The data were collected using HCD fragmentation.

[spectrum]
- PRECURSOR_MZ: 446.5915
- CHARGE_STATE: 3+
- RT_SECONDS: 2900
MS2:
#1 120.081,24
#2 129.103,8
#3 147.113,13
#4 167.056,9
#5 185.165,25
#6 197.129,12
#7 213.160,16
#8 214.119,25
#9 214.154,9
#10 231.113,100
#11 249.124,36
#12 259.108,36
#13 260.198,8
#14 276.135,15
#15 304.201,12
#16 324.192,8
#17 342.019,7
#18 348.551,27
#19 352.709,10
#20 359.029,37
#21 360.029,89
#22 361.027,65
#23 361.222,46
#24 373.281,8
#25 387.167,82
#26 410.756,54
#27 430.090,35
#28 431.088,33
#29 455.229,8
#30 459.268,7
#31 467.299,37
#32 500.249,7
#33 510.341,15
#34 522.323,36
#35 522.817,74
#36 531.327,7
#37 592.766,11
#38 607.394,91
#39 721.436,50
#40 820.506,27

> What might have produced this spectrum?
EFQIVNPHLLK (near certain, 99%)

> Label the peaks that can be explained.
y1 (147.11); y2 (260.20); y3 (373.28); y4 (510.34); y5 (607.39); y5^2 (304.20); y6 (721.44); y6^2 (361.22); y7 (820.51); y7^2 (410.76); y8^2 (467.30); y9^2 (531.33); y1-18 (129.10); y6-17^2 (352.71); y9-17^2 (522.82); b2-18 (259.11); b3-18 (387.17); b4-18 (500.25); a2 (249.12); int. IV-28 (185.17); int. IV (213.16); int. VN (214.12); int. FQ (276.14); imm(F) (120.08)

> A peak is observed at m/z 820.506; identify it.
The signal at m/z 820.506 corresponds to y7, namely the last 7 residues (VNPHLLK), charge 1+.

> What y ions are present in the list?
y1, y2, y3, y4, y5, y6, y7, y8 and y9.

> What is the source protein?
Ribonucleoside-diphosphate reductase large subunit (RRM1, P23921), residues 633 to 643.

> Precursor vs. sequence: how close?
The error is +1.8 ppm relative to the theoretical m/z of 446.5907.